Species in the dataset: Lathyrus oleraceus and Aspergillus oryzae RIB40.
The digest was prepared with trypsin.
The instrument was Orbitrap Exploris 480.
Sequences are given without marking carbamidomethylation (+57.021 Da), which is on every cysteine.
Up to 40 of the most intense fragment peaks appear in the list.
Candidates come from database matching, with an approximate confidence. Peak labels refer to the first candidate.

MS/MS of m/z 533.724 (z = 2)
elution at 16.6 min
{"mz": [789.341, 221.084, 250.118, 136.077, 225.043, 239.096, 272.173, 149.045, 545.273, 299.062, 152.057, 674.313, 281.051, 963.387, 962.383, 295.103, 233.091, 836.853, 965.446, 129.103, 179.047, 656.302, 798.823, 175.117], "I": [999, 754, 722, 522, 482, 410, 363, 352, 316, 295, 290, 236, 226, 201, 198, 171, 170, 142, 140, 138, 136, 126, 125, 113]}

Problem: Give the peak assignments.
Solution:
y7	789.341
a2	250.118
immonium Y	136.077
y2	272.173
y5	545.273
y6	674.313
y6-18	656.302
y1	175.117

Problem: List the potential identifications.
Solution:
- NYDEGSEPR	confident, 99%

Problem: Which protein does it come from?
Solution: Convicilin (CVCB, P13919, Pisum sativum), residues 30 to 38 (not unique: other genes encoding it, 1).